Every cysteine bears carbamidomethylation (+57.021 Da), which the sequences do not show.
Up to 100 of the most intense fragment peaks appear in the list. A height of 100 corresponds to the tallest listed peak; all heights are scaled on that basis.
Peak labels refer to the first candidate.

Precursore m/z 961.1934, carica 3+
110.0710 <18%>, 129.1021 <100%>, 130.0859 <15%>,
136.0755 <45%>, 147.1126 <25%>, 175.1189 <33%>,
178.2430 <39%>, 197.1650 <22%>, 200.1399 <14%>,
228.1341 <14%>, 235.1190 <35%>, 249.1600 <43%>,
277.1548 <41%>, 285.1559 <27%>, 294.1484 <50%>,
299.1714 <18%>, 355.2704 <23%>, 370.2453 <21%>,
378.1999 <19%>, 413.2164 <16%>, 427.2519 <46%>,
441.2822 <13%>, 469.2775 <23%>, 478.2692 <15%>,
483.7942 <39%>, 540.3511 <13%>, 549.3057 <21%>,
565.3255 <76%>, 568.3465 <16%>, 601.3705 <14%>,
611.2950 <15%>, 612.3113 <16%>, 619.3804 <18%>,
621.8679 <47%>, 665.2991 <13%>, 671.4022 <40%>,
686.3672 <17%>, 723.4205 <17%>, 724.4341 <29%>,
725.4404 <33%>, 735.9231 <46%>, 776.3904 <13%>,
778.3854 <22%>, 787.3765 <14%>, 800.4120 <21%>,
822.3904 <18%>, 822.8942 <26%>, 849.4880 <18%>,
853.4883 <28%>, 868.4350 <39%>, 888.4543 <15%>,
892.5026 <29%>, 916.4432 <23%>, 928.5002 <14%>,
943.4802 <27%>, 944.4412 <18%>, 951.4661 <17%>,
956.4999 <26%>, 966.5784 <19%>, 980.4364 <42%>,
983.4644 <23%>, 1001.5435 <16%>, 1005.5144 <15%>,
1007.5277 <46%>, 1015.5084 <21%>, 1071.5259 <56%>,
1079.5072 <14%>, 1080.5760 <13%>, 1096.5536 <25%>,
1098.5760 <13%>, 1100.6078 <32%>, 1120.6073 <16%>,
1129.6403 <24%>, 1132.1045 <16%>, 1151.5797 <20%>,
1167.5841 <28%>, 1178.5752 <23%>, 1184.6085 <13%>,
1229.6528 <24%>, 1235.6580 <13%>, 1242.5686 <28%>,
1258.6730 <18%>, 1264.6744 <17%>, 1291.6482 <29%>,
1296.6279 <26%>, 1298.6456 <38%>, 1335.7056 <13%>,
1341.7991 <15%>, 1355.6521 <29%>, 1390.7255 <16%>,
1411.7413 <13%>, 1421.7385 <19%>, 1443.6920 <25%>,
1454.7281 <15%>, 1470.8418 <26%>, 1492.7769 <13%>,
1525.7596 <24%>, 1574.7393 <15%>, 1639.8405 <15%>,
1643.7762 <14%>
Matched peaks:
110.0710 → H immonium
129.1021 → y1-18
130.0859 → y1-17
136.0755 → Y immonium
147.1126 → y1
294.1484 → y2
355.2704 → b3
378.1999 → internal IYT
427.2519 → b7^2
478.2692 → y4
483.7942 → b8^2
549.3057 → y5
565.3255 → b9^2
601.3705 → b5-18
619.3804 → b5
621.8679 → b10^2
671.4022 → b11^2
686.3672 → y6
723.4205 → internal PHIYLV
735.9231 → b12^2
800.4120 → y7
849.4880 → b14^2
853.4883 → b7
892.5026 → y9-64
956.4999 → y9
966.5784 → b8
1007.5277 → y10-64
1071.5259 → y10
1120.6073 → y11-64
1129.6403 → b9
1132.1045 → y20^2
1167.5841 → y11-17
1184.6085 → y11
1229.6528 → b22-17^2
1298.6456 → y12
1341.7991 → b11
1411.7413 → y13
1470.8418 → b12
1639.8405 → y15
First choice: KLIYTPHIYLVELNIDGVNHAAIM[Oxidation]K
Chance of being right: 99%
Alternatives: none in contention
Modified residues: oxidation on M24
Theoretical neutral mass: 2880.5572 Da
Share of listed intensity explained: 47%
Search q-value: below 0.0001
Measured neutral mass: 2880.558 Da
Order taken from the database: K1-I3, Y4-T5, P6-H7, G17-V18, A22-I23
Apparently also in the isolation window: LAGGVAVLYVGANSEVEM[Oxidation]K [z=2] - b4 299.1714, b6 469.2775, b7 568.3465, y9 980.4364, y10 1079.5072, y11 1242.5686, y12 1355.6521, y13 1454.7281, y14 1525.7596

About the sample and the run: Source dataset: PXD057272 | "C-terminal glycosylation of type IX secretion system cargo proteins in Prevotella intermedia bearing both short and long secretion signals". Organism(s): Prevotella intermedia ATCC 25611 = DSM 20706. The study characterises C-terminal glycosylation and signal cleavage of type IX secretion system cargo proteins in Prevotella intermedia, which carry short or long C-terminal signal domains. Membrane and outer membrane vesicle fractions were partially deglycosylated, separated by SDS-PAGE into gel segments and analysed by LC-MS/MS; culture fluid proteins below 10 kDa were analysed to locate cleavage sites. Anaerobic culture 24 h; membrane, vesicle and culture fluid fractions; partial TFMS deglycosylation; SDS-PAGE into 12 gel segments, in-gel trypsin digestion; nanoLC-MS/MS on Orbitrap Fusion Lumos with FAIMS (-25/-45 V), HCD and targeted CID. The sample: strain: ATCC 25611; medium: brain-heart infusion and tryptic soy broth with hemin, vitamin K and cysteine; time: 24 h growth. enzyme=trypsin. These spectra were measured on Orbitrap Fusion Lumos.